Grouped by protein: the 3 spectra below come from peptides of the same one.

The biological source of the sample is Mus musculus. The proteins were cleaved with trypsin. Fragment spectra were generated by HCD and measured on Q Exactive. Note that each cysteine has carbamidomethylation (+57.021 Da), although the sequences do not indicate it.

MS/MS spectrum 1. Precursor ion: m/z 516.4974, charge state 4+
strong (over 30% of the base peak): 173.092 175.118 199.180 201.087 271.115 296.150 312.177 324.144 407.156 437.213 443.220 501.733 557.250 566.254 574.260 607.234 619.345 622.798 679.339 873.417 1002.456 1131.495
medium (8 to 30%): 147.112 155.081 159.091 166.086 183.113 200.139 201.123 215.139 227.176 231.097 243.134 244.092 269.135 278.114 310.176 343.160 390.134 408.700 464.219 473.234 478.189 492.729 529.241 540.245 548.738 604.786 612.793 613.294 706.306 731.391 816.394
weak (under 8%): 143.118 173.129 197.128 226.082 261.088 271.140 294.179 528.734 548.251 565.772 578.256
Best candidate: AEYNEVLLEEGK(+114.04)MMHR (0.99)
What each peak is: 175.118 is y1; 312.177 is y2; 443.220 is y3; 574.260 is y4; 816.394 is y5; 408.700 is y5²⁺; 873.417 is y6; 437.213 is y6²⁺; 1002.456 is y7; 501.733 is y7²⁺; 1131.495 is y8; 566.254 is y8²⁺; 622.798 is y9²⁺; 679.339 is y10²⁺; 201.087 is b2; 478.189 is b4; 607.234 is b5; 706.306 is b6; 492.729 is y7-H2O²⁺; 557.250 is y8-H2O²⁺; 173.092 is a2; 199.180 is int(LL-CO); 215.139 is int(LE-CO); 226.082 is int(NE-H2O); 227.176 is int(LL); 243.134 is int(LE); 244.092 is int(NE); 278.114 is int(YN); 343.160 is int(NEV); 407.156 is int(EYN)

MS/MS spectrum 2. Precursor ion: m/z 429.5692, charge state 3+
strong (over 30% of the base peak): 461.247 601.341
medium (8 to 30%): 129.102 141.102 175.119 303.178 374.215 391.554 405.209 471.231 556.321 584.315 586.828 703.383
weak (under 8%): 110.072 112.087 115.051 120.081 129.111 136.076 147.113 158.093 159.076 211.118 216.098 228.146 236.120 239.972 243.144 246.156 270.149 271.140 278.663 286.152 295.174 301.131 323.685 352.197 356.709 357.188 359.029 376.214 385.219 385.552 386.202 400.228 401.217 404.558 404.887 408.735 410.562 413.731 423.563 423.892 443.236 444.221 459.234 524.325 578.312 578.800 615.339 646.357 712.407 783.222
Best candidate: ARENIK(+114.04)SAGAR (0.99)
What each peak is: 175.119 is y1; 246.156 is y2; 303.178 is y3; 374.215 is y4; 461.247 is y5; 703.383 is y6; 352.197 is y6²⁺; 408.735 is y7²⁺; 228.146 is b2; 357.188 is b3; 471.231 is b4; 236.120 is b4²⁺; 584.315 is b5; 413.731 is b6²⁺; 158.093 is y1-NH3; 286.152 is y3-NH3; 443.236 is y5-H2O; 444.221 is y5-NH3; 400.228 is y7-NH3²⁺; 211.118 is b2-NH3; 556.321 is a5; 423.563 is precursor-H2O³⁺; 423.892 is precursor-NH3³⁺; 159.076 is int(SA); 216.098 is int(SAG); 401.217 is int(K(+114.04)SA); 112.087 is immonium R-NH3

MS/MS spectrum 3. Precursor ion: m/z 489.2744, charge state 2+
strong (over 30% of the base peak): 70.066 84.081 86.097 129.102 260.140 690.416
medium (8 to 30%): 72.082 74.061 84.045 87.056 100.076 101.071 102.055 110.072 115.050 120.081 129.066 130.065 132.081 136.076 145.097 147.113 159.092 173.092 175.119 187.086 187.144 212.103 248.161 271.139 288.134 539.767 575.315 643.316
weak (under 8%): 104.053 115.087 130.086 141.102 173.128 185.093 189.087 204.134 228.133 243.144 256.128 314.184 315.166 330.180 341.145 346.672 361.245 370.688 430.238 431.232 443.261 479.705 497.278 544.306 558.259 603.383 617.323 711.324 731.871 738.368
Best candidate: TWSK(+114.04)LTK (0.99)
What each peak is: 147.113 is y1; 248.161 is y2; 361.245 is y3; 603.383 is y4; 690.416 is y5; 288.134 is b2; 129.102 is y1-H2O; 130.086 is y1-NH3; 430.238 is y6-NH3²⁺; 74.061 is a1; 260.140 is a2; 443.261 is int(SK(+114.04)L); 544.306 is int(SK(+114.04)LT); 84.081 is immonium K-NH3; 86.097 is immonium L/I; 159.092 is immonium W

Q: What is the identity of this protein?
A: Receptor-interacting serine/threonine-protein kinase 1 (Ripk1, Q60855).

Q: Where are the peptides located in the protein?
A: AEYNEVLLEEGKMMHR (54-69), TWSKLTK (164-170), ARENIKSAGAR (424-434).

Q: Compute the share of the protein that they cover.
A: 34 of the 656 residues, or 5%.